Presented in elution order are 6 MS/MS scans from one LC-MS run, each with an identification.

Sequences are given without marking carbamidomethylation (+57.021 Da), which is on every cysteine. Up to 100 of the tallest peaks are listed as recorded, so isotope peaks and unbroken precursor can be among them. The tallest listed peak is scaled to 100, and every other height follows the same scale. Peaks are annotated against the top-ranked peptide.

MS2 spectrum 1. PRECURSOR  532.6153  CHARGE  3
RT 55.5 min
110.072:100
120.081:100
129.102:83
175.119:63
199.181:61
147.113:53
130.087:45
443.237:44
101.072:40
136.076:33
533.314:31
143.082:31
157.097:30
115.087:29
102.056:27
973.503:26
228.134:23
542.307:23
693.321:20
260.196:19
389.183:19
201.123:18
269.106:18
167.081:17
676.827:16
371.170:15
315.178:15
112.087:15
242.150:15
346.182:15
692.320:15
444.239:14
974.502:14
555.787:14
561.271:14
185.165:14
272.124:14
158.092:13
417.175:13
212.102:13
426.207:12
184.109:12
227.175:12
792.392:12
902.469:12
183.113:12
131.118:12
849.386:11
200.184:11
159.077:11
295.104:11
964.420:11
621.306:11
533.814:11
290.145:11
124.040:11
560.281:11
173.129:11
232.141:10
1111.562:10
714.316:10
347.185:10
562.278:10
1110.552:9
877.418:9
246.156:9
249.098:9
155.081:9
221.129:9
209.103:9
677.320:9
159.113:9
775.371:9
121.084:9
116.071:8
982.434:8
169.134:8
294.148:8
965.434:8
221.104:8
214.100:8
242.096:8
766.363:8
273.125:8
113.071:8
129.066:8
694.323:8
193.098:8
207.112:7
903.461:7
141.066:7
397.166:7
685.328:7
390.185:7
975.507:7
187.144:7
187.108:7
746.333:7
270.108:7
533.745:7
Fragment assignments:
y1 +K 147.11
y2 +I 260.20
y7 902.47
y8 +A 973.50
y9 +H 1110.55
y9^2+ 555.79
y10^2+ +M 621.31
y11^2+ +Q 685.33
b2 +LL 227.18
y1-18 129.10
y1-17 130.09
y11-17^2+ 676.83
a2 199.18
internal QMH 397.17
imm. Q 101.07
imm. E 102.06
imm. H 110.07
imm. R-17 112.09
a2 isotope 200.18
y8 isotope 974.50
y8 2nd isotope 975.51
y9 isotope 1111.56
Suggested sequence: LLQMHANNREEIK (confidence 99%)
PTMs: none
Chemical formula: C67H114N22O21S
Theoretical neutral mass: 1594.8250 Da
Precursor mass error: -0.6 ppm
Matched intensity: 35%
Protein's organism: Bordetella bronchiseptica
Observed mass: 1594.824 Da

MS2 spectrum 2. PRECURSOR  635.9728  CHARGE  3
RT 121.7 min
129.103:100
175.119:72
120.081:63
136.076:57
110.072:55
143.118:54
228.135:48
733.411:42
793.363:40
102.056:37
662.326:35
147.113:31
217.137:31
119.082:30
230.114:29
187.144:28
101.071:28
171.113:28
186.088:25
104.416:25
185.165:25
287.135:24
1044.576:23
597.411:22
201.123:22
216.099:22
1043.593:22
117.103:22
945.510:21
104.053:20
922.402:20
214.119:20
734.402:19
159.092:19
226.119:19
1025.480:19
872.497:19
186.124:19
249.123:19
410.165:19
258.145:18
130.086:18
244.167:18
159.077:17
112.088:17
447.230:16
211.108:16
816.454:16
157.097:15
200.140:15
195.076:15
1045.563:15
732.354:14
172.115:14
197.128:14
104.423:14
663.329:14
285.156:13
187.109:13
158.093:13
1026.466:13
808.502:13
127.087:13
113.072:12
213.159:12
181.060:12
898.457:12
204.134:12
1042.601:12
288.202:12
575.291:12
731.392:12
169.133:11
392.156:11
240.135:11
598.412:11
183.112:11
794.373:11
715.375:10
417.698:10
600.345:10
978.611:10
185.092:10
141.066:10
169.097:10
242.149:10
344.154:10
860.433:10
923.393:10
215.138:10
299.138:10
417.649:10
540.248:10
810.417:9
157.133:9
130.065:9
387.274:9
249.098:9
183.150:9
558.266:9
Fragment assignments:
y1 +R 175.12
y4 +NSA 447.23
y5 +Q 575.29
y6 +S 662.33
y7 +M 793.36
y8 +E 922.40
b2 +AS 159.08
b4 +NA 344.15
y1-17 158.09
y5-17 558.27
b2-18 141.07
b7-17 540.25
imm. Q 101.07
imm. E 102.06
imm. M 104.05
imm. R-17 112.09
y6 isotope 663.33
y7 isotope 794.37
Suggested sequence: ASNAGGVAVSGLEMSQNSAR (confidence 90%)
PTMs: none
Chemical formula: C75H128N26O30S
Theoretical neutral mass: 1904.9010 Da
Precursor mass error: -2.3 ppm
Matched intensity: 19%
Protein's organism: Bordetella bronchiseptica
Observed mass: 1904.897 Da

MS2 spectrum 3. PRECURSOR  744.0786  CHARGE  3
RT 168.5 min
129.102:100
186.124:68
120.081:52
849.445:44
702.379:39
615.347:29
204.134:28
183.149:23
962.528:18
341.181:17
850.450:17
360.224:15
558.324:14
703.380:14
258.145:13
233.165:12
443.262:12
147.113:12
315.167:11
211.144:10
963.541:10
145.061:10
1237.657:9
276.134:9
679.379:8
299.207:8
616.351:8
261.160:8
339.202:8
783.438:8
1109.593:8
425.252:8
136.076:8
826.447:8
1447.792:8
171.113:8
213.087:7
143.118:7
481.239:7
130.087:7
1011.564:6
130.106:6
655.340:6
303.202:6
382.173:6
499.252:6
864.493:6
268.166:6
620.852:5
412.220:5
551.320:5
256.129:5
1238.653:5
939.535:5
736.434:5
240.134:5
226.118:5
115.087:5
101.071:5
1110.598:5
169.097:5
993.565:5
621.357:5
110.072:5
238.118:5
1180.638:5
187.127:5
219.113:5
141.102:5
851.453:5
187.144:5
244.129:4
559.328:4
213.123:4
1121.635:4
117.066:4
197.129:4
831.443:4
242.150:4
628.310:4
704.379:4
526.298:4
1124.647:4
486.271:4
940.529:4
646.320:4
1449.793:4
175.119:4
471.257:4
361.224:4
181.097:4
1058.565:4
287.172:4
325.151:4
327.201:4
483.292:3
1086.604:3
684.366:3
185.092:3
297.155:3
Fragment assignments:
y1 +K 147.11
y2 +G 204.13
y3 +V 303.20
y4 +G 360.22
y6 +PT 558.32
y7 +G 615.35
y8 +S 702.38
y9 +F 849.45
y10 +L 962.53
y11 +F 1109.59
y12 +A 1180.64
y13 +G 1237.66
y15 +PI 1447.79
b2 +SG 145.06
b3 +L 258.15
b4 +G 315.17
b5 +K 443.26
b7 +PD 655.34
b8 +K 783.44
b10 +PI 993.57
b12 +GA 1121.64
y1-18 129.10
y1-17 130.09
y2-18 186.12
y8-18 684.37
y9-18 831.44
b3-18 240.13
b4-18 297.16
b5-18 425.25
a2 117.07
a4 287.17
internal GL-28 143.12
internal GL 171.11
internal PI-28 183.15
internal PD-28 185.09
internal PI 211.14
internal PD 213.09
internal AF 219.11
internal FL-28 233.17
internal GPT-18 238.12
internal IGA 242.15
internal DK 244.13
internal GPT 256.13
internal FL 261.16
internal PIG 268.17
internal GAF 276.13
internal LGK 299.21
internal PIGA 339.20
internal KPD 341.18
internal PTGVG 412.22
internal PIGAF 486.27
internal PDKPI 551.32
imm. F 120.08
y1-18 isotope 130.11
y2-18 isotope 187.13
y4 isotope 361.22
y6 isotope 559.33
y7 isotope 616.35
y8 isotope 703.38
y8 2nd isotope 704.38
y9 isotope 850.45
y9 2nd isotope 851.45
y11 isotope 1110.60
y13 isotope 1238.65
Suggested sequence: SGLGKPDKPIGAFLFSGPTGVGK (confidence 99%)
PTMs: none
Chemical formula: C103H164N26O29
Theoretical neutral mass: 2229.2158 Da
Precursor mass error: -0.8 ppm
Matched intensity: 82%
Protein's organism: Bordetella bronchiseptica
Observed mass: 2229.214 Da

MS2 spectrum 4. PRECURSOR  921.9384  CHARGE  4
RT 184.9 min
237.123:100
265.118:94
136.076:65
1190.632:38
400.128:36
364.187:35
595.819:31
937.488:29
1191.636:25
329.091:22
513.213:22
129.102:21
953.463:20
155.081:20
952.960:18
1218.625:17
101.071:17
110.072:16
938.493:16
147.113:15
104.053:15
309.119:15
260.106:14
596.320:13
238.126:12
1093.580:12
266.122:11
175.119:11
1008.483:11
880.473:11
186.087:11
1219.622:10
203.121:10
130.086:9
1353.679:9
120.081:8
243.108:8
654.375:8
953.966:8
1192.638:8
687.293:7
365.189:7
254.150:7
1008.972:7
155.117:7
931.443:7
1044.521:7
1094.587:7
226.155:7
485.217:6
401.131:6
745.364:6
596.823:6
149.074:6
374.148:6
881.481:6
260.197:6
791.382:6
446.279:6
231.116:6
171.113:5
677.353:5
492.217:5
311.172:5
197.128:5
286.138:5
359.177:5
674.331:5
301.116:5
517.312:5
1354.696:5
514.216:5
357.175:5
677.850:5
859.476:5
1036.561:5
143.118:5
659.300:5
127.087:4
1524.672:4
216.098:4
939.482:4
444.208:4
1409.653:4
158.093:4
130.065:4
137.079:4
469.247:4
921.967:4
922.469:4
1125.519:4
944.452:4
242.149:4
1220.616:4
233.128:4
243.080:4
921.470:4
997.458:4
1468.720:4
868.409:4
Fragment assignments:
y1 +K 147.11
y2 +L 260.20
y3 +W 446.28
y4 +A 517.31
y5 +H 654.38
y7 +PE 880.47
y8 +G 937.49
y8^2+ 469.25
y9 +V 1036.56
y10 +G 1093.58
y11 +P 1190.63
y11^2+ 595.82
y12^2+ +Y 677.35
y13 +D 1468.72
b2 +TY 265.12
b3 +V 364.19
y1-18 129.10
y1-17 130.09
y18-18^2+ 939.48
a2 237.12
internal PG-28 127.09
internal GL-28 143.12
internal PG 155.08
internal NA-28 158.09
internal GL 171.11
internal NA 186.09
internal VM-28 203.12
internal SAG 216.10
internal VM 231.12
internal AGL 242.15
internal QN 243.11
internal PGV 254.15
internal MQ 260.11
internal GLD 286.14
internal NAD 301.12
internal PGVG 311.17
internal VQE 357.18
internal VMQ 359.18
internal MQN 374.15
imm. Q 101.07
imm. M 104.05
imm. H 110.07
imm. Y 136.08
imm. Y isotope 137.08
a2 isotope 238.13
b2 isotope 266.12
b3 isotope 365.19
y11^2+ isotope 596.32
y11^2+ 2nd isotope 596.82
y12^2+ isotope 677.85
y7 isotope 881.48
y8 isotope 938.49
y10 isotope 1094.59
y11 isotope 1191.64
y11 2nd isotope 1192.64
Suggested sequence: TYVMQNADGQVQETHSVSAGLDYPGVGPEHAWLK (confidence 90%)
PTMs: none
Chemical formula: C162H242N44O53S
Theoretical neutral mass: 3683.7315 Da
Precursor mass error: -1.9 ppm
Matched intensity: 69%
Protein's organism: Bordetella bronchiseptica
Observed mass: 3683.724 Da

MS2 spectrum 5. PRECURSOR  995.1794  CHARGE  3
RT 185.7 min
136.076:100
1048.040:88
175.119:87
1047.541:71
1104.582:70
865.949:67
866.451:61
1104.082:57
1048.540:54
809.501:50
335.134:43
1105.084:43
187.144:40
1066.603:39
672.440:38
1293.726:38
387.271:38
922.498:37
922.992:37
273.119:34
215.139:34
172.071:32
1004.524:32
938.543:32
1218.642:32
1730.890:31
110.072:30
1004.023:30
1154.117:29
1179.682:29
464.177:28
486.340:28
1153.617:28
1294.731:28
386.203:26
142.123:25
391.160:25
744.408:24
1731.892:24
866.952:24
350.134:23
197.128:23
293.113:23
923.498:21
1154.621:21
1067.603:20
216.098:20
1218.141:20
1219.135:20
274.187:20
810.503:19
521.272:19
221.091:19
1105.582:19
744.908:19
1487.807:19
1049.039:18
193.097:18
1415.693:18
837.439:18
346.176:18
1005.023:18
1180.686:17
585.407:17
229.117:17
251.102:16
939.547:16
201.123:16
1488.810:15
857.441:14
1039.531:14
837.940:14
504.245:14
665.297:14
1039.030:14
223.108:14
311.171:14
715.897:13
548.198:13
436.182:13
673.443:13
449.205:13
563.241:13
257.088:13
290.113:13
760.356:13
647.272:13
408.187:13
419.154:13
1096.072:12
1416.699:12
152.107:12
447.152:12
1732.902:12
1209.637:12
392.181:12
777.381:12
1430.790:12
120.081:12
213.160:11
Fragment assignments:
y1 +R 175.12
y2 +V 274.19
y3 +L 387.27
y4 +V 486.34
y5 +V 585.41
y6 +S 672.44
y7 +H 809.50
y8 +E 938.54
y9 +Q 1066.60
y10 +L 1179.68
y11 +N 1293.73
y12 +H 1430.79
y12^2+ 715.90
y13 +G 1487.81
y13^2+ 744.41
y15^2+ +GE 837.44
y16 +G 1730.89
y16^2+ 865.95
y17^2+ +I 922.50
y18^2+ +Y 1004.02
y19^2+ +S 1047.54
y20^2+ +I 1104.08
y21^2+ +V 1153.62
y22^2+ +E 1218.14
b2 +LT 215.14
b4 +NG 386.20
b7 +YEV 777.38
y16-17^2+ 857.44
y19-17^2+ 1039.03
b2-18 197.13
b3-18 311.17
b7-17 760.36
a2 187.14
internal NG 172.07
internal GY-28 193.10
internal IS 201.12
internal VI 213.16
internal TN 216.10
internal GY 221.09
internal SY-28 223.11
internal EV 229.12
internal SY 251.10
internal TNG 273.12
internal YE 293.11
internal NGY 335.13
internal GYE 350.13
internal YEV 392.18
internal TNGY 436.18
internal GYEV 449.21
internal NGYE 464.18
imm. H 110.07
imm. Y 136.08
y6 isotope 673.44
y13^2+ isotope 744.91
y7 isotope 810.50
y15^2+ isotope 837.94
y16^2+ isotope 866.45
y16^2+ 2nd isotope 866.95
y17^2+ isotope 922.99
y17^2+ 2nd isotope 923.50
y8 isotope 939.55
y18^2+ isotope 1004.52
y18^2+ 2nd isotope 1005.02
y19-17^2+ isotope 1039.53
y19^2+ isotope 1048.04
y19^2+ 2nd isotope 1048.54
y19^2+ 3rd isotope 1049.04
y9 isotope 1067.60
y20^2+ isotope 1104.58
y20^2+ 2nd isotope 1105.08
y20^2+ 3rd isotope 1105.58
y21^2+ isotope 1154.12
y21^2+ 2nd isotope 1154.62
y10 isotope 1180.69
y22^2+ isotope 1218.64
y22^2+ 2nd isotope 1219.14
y11 isotope 1294.73
y13 isotope 1488.81
y16 isotope 1731.89
y16 2nd isotope 1732.90
Suggested sequence: LTNGYEVISYIGGEGHNLQEHSVVLVR (confidence 99%)
PTMs: none
Chemical formula: C132H207N37O42
Theoretical neutral mass: 2982.5199 Da
Precursor mass error: -1.2 ppm
Matched intensity: 89%
Protein's organism: Bordetella bronchiseptica
Observed mass: 2982.516 Da

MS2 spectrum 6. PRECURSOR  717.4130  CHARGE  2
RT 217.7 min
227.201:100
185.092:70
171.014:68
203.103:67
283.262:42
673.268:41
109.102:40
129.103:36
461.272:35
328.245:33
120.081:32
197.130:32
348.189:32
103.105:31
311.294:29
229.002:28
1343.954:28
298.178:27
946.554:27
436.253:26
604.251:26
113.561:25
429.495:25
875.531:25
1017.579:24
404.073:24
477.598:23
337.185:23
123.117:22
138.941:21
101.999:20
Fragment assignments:
y3 +SNK 348.19
y4 +L 461.27
y8 875.53
y9 +A 946.55
y10 +A 1017.58
b2 +TT 203.10
y1-18 129.10
b2-18 185.09
b3-18 298.18
Suggested sequence: TTLTAAITTVLSNK (confidence 90%)
PTMs: none
Chemical formula: C62H112N16O22
Theoretical neutral mass: 1432.8137 Da
Precursor mass error: -1.6 ppm
Matched intensity: 32%
Protein's organism: Bordetella bronchiseptica
Observed mass: 1432.811 Da

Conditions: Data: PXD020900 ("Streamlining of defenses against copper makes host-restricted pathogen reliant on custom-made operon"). Source organism: Bordetella bronchiseptica. Sample conditions: material: cells; medium: Stainer-Scholte medium. Digestion of the proteins employed trypsin. The experiment used Q Exactive as its mass spectrometer.